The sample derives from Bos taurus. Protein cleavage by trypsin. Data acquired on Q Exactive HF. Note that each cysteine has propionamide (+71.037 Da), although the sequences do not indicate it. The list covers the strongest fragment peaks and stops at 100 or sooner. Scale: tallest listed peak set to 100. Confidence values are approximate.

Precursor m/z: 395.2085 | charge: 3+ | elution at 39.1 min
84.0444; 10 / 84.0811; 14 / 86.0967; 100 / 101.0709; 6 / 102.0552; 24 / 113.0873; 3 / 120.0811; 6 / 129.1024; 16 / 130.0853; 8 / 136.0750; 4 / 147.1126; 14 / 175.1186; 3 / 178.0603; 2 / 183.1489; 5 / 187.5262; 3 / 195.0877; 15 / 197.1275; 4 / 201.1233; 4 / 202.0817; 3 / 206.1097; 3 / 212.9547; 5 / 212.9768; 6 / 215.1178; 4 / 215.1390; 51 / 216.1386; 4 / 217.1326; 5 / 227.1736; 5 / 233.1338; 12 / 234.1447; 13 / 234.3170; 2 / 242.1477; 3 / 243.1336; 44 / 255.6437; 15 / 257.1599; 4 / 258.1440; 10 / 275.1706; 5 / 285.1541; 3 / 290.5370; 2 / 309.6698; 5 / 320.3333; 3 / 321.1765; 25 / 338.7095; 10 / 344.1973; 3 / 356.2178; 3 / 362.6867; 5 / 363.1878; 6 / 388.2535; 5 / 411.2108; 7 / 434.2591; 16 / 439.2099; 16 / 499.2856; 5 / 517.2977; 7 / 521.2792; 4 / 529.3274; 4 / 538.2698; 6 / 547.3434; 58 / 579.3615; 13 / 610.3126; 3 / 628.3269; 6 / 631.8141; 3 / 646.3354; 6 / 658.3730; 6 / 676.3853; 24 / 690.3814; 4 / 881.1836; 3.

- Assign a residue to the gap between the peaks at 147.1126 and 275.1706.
  The gap is 128.0580, which matches glutamine (Q), residue mass 128.0586.

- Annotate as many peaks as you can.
    147.1126 y_1
  275.1706 y_2
  388.2535 y_3
  517.2977 y_4
  646.3354 y_5
  195.0877 b_2
  439.2099 b_4
  538.2698 b_5
  129.1024 y_1-H2O
  130.0853 y_1-NH3
  257.1599 y_2-H2O
  258.1440 y_2-NH3
  499.2856 y_4-H2O
  628.3269 y_5-H2O
  411.2108 a_4
  344.1973 int. PFV
  84.0444 imm(E-H2O)
  84.0811 imm(K-NH3)
  86.0967 imm(L/I)
  101.0709 imm(Q)
  102.0552 imm(E)
  120.0811 imm(F)

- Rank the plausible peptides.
  GHPFVEELQK
Confidence: almost certain, 99%

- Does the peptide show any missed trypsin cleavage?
  No missed sites.

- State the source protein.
  Corrinoid adenosyltransferase MMAB (MMAB, Q58D49), residues 101 to 110.

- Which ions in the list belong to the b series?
  b2, b4 and b5.